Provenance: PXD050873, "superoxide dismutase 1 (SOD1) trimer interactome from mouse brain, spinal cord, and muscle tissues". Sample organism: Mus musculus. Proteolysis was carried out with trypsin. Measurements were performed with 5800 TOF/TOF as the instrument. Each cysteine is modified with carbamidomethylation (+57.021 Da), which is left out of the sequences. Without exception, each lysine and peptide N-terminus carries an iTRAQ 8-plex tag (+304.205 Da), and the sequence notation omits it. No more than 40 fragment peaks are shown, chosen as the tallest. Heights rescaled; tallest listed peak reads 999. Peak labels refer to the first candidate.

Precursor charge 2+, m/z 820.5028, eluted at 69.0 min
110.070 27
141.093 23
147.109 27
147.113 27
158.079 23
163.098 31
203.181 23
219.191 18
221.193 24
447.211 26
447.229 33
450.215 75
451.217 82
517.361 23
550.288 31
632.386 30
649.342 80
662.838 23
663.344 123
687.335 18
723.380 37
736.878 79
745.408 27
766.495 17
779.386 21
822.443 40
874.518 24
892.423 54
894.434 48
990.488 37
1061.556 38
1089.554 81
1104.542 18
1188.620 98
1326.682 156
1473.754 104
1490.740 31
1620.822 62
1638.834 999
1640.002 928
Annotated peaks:
517.36: b2
632.39: b3
766.50: y4
874.52: b5
1640.00: parent
ID: VLDELTLTK
Confidence in the match: 90%
Modifications: only the fixed ones
Chemical formula: C60[13C]14H130N16[15N]2O22
Calculated monoisotopic mass: 1639.0017 Da
Precursor error: -6.5 ppm
Intensity explained: 28%
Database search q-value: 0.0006
Taxon: Homo sapiens
Precursor neutral mass: 1638.991 Da